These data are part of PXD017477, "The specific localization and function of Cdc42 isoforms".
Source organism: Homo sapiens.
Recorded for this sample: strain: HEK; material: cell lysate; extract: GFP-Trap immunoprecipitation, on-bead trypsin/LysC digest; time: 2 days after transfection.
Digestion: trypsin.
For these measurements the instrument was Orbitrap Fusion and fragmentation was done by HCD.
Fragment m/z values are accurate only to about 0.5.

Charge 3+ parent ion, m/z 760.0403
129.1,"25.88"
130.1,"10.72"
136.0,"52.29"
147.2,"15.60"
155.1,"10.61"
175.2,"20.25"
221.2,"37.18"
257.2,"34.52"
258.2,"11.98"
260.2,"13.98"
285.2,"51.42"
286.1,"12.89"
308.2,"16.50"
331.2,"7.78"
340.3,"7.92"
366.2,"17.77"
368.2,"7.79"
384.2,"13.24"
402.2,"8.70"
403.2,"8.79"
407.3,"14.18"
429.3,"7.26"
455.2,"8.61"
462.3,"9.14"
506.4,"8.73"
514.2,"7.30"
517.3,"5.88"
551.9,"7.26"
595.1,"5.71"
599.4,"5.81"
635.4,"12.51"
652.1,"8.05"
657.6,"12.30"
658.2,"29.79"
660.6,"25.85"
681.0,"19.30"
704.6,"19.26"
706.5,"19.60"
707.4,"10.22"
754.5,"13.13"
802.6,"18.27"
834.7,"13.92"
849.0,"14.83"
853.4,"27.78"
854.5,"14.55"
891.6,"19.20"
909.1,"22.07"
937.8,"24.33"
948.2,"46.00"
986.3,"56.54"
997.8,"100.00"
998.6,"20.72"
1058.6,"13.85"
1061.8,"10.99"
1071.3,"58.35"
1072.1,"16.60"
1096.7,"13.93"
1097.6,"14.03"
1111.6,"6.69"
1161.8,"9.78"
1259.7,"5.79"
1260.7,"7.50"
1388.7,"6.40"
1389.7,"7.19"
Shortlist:
  YGSPGNVSKEYNEFAEVFLK (prob. 99%)
Modifications: none; Theoretical neutral mass: 2277.0954 Da; Share of listed intensity explained: 38%; Species: Homo sapiens
Fragment ions: y1-18 at 129.1, imm. Y at 136.0, y1 at 147.2, b2 at 221.2, y2 at 260.2, b3 at 308.2, y3 at 407.3, b5 at 462.3, y4 at 506.4, y5 at 635.4, b13-18(2+) at 704.6, y6 at 706.5, y6+i at 707.4, y13(2+) at 802.6, y7 at 853.4, y7+i at 854.5, y15(2+) at 909.1, y16(2+) at 937.8, y17(2+) at 986.3, y9 at 1096.7, y10 at 1259.7, y11 at 1388.7